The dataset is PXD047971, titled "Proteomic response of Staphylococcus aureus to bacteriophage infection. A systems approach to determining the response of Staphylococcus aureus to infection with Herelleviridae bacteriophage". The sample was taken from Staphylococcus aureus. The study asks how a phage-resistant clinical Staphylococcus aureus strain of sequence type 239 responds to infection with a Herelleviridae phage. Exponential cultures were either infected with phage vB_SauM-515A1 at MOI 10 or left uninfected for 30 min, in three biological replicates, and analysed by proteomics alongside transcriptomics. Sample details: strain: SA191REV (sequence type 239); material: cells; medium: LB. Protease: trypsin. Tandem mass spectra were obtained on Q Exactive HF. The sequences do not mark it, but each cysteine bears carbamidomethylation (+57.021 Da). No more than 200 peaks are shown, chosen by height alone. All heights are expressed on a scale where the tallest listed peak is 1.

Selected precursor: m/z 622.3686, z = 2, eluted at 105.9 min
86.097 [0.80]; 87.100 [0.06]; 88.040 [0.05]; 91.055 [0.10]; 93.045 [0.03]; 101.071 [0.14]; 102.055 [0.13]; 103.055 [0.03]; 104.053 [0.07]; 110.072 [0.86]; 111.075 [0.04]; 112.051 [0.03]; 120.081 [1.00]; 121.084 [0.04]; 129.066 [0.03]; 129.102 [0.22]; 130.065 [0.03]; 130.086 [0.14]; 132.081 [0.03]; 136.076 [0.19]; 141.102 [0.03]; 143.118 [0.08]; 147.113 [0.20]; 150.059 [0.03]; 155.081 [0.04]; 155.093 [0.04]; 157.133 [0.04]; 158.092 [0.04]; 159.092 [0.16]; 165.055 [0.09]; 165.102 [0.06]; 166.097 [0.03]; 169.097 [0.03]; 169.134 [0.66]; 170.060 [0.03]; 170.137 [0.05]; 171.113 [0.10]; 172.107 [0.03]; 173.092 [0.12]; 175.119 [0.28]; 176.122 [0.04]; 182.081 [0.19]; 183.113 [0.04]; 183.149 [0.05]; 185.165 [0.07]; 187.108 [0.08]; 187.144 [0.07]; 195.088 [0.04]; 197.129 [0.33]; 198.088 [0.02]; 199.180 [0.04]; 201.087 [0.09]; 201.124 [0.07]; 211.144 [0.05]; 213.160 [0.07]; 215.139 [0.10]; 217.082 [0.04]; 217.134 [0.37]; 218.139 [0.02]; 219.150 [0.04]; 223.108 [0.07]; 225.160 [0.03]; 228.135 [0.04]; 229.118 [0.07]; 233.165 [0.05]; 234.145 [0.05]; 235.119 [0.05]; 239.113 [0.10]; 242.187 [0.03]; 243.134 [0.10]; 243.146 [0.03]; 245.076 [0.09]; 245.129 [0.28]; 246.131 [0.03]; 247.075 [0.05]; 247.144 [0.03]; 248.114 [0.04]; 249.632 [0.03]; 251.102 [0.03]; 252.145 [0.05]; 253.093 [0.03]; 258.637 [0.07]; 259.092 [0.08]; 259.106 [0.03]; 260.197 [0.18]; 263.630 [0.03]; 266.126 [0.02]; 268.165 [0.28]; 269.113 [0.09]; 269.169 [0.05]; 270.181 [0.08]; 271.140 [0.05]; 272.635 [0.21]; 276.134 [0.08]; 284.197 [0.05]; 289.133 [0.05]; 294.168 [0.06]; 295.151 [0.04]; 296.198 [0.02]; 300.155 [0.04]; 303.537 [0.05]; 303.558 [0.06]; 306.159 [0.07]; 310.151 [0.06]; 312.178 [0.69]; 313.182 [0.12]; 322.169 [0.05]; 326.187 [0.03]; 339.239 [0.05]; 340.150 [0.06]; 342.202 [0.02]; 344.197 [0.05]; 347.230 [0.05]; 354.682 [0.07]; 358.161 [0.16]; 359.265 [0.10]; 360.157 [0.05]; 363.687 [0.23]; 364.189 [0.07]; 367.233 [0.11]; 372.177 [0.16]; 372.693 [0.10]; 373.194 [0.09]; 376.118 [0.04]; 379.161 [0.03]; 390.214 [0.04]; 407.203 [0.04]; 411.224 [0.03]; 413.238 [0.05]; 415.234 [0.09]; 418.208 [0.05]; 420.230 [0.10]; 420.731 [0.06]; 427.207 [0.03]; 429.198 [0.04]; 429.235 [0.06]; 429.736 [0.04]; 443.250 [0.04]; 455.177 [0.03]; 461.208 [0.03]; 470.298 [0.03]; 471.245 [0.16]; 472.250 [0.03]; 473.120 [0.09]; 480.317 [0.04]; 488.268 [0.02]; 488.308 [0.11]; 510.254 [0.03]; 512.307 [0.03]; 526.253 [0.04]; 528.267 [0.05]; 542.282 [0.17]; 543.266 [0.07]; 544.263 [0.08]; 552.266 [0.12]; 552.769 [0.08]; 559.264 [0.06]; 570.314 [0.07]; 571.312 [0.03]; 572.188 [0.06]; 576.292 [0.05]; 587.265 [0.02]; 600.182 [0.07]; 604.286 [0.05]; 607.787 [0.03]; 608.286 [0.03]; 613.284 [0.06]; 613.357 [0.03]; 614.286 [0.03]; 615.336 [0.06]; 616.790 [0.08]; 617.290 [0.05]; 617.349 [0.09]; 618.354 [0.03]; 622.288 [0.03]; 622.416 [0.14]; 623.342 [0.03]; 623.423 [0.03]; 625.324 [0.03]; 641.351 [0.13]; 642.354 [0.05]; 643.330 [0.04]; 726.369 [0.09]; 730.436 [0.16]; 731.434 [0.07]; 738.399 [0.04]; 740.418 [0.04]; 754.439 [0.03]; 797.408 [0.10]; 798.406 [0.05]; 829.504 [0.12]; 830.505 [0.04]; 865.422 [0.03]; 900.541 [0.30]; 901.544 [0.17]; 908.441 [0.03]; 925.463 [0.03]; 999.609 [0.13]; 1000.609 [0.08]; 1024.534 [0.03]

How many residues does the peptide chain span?
11 residues.

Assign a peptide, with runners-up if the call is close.
1. FPVAVIEEVLK, confident

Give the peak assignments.
147.113  y1
260.197  y2
359.265  y3
488.308  y4
617.349  y5
730.436  y6
829.504  y7
900.541  y8
999.609  y9
245.129  b2
344.197  b3
415.234  b4
129.102  y1-H2O
130.086  y1-NH3
242.187  y2-H2O
470.298  y4-H2O
326.187  b3-H2O
217.134  a2
268.165  int. PVA
270.181  int. VAV
284.197  int. AVI
340.150  int. EEV-H2O
342.202  int. VIE
358.161  int. EEV
367.233  int. PVAV
372.177  int. IEE
413.238  int. AVIE
471.245  int. VIEE
480.317  int. PVAVI
86.097  imm. L/I
102.055  imm. E
120.081  imm. F
87.100  imm. L/I 13C
121.084  imm. F 13C
218.139  a2 13C
246.131  b2 13C
269.169  int. PVA 13C
472.250  int. VIEE 13C
618.354  y5 13C
731.434  y6 13C
830.505  y7 13C
901.544  y8 13C
1000.609  y9 13C
Probably mixed in: HTAPHVTLMDEIDVQALWDHR, 4+, precursor 621.81. Ions: y1 175.119, b2 239.113, b3 310.151, y2 312.178, b4 407.203, y3 427.207, b5 544.263, y4 613.284, b6 643.330, y5 726.369, y6 797.408, y7 925.463, y8 1024.534